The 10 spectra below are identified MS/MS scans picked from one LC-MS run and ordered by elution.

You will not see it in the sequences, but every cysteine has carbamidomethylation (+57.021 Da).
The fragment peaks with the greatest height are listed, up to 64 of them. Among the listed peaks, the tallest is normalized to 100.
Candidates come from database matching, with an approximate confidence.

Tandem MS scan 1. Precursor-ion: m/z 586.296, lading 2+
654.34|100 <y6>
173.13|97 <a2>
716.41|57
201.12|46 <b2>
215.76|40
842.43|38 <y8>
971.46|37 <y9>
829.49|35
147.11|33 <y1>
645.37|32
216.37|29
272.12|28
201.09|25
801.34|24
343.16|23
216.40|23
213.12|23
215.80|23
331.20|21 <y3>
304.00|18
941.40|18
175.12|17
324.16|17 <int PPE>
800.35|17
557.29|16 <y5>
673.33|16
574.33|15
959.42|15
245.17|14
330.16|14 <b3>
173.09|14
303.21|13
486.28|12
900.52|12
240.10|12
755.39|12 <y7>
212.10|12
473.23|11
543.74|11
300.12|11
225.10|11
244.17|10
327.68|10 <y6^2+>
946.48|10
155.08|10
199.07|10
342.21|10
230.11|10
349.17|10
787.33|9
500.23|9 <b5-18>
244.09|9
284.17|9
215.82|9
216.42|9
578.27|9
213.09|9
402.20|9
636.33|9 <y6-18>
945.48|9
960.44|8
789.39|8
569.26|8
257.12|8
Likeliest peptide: SLESTPPEPSK [99%]
Monoisotopic mass: 1170.5768 Da; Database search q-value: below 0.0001; Precursor neutral mass: 1170.577 Da; Order taken from the database: S1-L2, P7-E8, P9-S10

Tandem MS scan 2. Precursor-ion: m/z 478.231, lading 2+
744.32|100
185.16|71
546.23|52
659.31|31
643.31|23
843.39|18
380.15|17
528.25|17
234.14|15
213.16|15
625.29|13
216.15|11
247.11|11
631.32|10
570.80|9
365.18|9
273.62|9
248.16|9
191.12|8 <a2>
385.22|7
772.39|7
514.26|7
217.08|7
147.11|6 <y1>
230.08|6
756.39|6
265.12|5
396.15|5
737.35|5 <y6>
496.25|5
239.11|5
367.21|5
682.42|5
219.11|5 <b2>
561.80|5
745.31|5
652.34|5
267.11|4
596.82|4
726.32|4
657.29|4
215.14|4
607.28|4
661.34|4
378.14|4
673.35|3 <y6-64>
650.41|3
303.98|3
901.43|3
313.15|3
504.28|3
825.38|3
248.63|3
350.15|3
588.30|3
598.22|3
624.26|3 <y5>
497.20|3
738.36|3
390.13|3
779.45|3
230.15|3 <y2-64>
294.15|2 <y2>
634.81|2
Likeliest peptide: AFLNTDM(+15.99)K [90%]
Monoisotopic mass: 954.4481 Da; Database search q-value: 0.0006; Precursor neutral mass: 954.447 Da; Order taken from the database: A1-F2, N4-D6
Likely co-fragmented peptide: LVSEYMSK [z=2] - 213.16 b2, 234.14 y2, 365.18 y3, 528.25 y4, 657.29 y5, 744.32 y6, 843.39 y7

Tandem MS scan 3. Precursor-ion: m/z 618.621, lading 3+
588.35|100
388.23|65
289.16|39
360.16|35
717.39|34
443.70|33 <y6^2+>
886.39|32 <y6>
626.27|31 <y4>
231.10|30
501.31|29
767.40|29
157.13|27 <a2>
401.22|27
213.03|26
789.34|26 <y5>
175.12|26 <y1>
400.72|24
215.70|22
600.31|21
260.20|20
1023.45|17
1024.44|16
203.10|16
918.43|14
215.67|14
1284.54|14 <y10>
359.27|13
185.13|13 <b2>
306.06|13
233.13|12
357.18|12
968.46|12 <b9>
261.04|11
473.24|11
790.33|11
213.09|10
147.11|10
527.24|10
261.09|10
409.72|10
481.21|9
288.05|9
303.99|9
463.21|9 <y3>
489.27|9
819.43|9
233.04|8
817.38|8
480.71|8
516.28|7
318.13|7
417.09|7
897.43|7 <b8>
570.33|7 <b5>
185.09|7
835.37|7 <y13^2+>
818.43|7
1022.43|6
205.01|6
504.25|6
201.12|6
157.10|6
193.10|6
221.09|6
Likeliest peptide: ALEQKPDDAPYYCQR [99%]
Monoisotopic mass: 1852.8414 Da; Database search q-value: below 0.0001; Precursor neutral mass: 1852.841 Da; Order taken from the database: A1-L2, E3-K5, P6-D8, C13-Q14

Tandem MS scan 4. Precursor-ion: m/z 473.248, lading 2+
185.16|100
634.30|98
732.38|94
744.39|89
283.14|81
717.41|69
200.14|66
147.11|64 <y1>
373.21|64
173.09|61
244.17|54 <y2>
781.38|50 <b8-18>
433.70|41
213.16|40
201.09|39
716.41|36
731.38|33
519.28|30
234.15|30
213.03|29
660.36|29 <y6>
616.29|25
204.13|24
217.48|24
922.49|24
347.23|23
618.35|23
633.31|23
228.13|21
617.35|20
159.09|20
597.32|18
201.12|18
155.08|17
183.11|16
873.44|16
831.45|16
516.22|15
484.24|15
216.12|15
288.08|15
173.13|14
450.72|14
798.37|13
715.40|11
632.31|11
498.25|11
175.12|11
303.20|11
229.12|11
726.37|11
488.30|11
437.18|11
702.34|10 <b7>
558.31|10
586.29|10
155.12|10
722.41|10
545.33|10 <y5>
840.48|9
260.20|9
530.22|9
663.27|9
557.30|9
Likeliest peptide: GDLDTSIPK [90%]
Monoisotopic mass: 944.4815 Da; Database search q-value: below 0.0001; Precursor neutral mass: 944.481 Da; Order taken from the database: G1-L3, T5-I7

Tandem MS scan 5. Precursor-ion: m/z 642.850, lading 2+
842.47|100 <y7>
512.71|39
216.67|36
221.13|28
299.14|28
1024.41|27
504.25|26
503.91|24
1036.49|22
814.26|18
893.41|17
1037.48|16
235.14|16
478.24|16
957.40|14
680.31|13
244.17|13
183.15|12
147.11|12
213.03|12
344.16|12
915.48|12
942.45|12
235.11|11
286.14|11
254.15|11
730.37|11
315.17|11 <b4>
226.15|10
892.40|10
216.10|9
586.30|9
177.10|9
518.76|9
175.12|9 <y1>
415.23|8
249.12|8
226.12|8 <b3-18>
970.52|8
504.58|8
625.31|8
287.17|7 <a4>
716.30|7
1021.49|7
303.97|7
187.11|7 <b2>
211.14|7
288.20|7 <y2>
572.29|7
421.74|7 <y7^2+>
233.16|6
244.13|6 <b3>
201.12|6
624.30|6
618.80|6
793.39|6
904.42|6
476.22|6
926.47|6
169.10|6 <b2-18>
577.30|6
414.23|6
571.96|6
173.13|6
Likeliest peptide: VSGAQPQISEIR [99%]
Monoisotopic mass: 1283.6834 Da; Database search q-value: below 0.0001; Precursor neutral mass: 1283.685 Da; Order taken from the database: V1-S2, P6-E10

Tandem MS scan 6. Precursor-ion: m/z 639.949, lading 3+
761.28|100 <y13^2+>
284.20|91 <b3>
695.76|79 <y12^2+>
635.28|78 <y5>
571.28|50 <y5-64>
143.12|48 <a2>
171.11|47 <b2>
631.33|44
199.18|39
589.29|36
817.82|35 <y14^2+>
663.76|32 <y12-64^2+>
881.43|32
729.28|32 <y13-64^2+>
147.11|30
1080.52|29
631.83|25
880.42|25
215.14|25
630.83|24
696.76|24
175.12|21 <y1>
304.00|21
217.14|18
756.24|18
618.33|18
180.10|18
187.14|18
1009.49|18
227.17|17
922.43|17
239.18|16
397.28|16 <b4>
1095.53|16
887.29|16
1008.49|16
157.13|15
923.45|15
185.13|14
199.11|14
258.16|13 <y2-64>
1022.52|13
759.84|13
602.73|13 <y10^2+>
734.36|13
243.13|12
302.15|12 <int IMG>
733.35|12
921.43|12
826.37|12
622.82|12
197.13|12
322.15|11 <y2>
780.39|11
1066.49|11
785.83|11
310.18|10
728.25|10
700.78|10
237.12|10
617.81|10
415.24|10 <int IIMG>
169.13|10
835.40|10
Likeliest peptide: GIIIMGEDDDSHPSEM(+15.99)R [99%]
Monoisotopic mass: 1916.8244 Da; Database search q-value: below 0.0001; Precursor neutral mass: 1916.825 Da; Order taken from the database: G1-I2, G6-E7, D8-H12, P13-E15

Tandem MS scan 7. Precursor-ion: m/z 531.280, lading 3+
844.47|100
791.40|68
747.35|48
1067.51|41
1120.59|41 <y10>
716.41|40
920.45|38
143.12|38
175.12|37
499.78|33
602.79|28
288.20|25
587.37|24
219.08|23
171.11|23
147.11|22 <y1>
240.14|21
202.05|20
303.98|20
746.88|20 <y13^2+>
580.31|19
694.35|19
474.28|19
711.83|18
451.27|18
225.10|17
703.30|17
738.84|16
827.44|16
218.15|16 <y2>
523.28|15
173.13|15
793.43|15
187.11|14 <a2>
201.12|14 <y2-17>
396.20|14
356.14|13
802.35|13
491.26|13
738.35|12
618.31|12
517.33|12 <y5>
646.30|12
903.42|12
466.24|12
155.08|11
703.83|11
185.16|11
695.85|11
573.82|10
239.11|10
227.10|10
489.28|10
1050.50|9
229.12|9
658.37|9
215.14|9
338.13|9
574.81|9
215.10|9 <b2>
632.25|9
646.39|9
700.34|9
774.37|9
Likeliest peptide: VDEKPETFESLVAK [90%]
Monoisotopic mass: 1590.8141 Da; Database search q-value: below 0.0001; Precursor neutral mass: 1590.818 Da; Order taken from the database: E3-K4, P5-E9, S10-V12
Likely co-fragmented peptide: VAMSHFEPNEYIR [z=3] - 171.11 b2, 175.12 y1, 288.20 y2, 451.27 y3, 694.35 y5, 791.40 y6, 802.35 b7, 920.45 y7, 1067.51 y8

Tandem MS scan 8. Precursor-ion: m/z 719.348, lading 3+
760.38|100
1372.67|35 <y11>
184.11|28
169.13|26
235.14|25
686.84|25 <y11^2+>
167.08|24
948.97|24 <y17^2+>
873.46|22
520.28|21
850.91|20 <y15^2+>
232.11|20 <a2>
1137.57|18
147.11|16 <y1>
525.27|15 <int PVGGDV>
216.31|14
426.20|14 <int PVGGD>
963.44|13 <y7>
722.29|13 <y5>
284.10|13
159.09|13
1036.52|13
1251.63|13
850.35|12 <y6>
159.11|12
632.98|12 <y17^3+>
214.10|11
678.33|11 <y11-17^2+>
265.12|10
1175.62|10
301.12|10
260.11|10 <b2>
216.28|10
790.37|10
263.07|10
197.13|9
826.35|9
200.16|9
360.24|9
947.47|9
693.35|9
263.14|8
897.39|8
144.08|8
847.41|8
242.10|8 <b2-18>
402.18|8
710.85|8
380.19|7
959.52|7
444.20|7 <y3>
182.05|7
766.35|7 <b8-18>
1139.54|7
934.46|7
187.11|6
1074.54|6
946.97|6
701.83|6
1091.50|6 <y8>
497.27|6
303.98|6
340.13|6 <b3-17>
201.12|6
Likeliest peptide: QMPVGGDVPALQLQYDHCK [99%]
Monoisotopic mass: 2155.0190 Da; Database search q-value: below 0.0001; Precursor neutral mass: 2155.022 Da; Order taken from the database: Q1-M2, P3-V4, G5-V8, P9-L11, Y15-D16, H17-C18
Likely co-fragmented peptide: WNTYIPLQCSR [z=2] - 402.18 b3, 760.38 y6, 873.46 y7, 1036.52 y8, 1137.57 y9

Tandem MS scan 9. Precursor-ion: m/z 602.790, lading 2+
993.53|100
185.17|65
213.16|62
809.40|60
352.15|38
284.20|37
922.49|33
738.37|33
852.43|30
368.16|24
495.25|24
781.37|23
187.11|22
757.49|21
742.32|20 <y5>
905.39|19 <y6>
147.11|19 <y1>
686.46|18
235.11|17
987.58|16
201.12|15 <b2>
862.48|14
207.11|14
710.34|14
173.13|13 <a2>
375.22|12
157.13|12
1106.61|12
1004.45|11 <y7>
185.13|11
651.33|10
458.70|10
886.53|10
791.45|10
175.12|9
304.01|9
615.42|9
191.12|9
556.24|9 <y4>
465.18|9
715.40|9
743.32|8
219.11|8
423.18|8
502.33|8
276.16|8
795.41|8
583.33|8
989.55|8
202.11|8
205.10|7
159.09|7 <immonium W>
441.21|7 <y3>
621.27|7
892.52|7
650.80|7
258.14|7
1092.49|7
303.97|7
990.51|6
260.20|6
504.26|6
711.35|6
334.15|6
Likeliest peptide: LSVYWDYMK [90%]
Monoisotopic mass: 1203.5634 Da; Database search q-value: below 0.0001; Precursor neutral mass: 1203.565 Da; Order taken from the database: L1-S2, Y7-M8
Likely co-fragmented peptide: VLALASFEVEK [z=2] - 213.16 b2, 276.16 y2, 284.20 b3, 375.22 y3, 504.26 y4, 738.37 y6, 809.40 y7, 922.49 y8, 993.53 y9, 1106.61 y10

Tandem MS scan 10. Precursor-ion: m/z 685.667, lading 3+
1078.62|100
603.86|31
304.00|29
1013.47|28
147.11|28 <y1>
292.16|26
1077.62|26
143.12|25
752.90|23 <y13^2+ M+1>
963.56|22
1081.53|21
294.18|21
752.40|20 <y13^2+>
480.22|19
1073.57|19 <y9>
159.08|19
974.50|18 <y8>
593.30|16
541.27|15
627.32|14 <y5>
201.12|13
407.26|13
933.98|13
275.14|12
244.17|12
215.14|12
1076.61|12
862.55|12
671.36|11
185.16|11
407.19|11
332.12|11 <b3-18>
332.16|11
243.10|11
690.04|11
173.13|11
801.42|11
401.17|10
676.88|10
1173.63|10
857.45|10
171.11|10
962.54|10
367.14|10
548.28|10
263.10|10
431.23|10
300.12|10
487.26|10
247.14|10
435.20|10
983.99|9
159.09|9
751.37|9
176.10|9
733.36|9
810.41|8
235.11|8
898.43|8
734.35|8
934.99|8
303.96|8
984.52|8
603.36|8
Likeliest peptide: DSFSDPYAVVSFLHQSQK [90%]
Monoisotopic mass: 2053.9745 Da; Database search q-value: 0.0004; Precursor neutral mass: 2053.979 Da; Order taken from the database: D1-D5, P6-V9, S11-L13, H14-Q17

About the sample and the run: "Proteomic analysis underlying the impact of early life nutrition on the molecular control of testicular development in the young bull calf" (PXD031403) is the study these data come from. The origin of the sample is Bos taurus. Experimental condition: material: testes parenchyma. The proteins were cleaved with trypsin. Note that the data were acquired on Q Exactive with HCD fragmentation.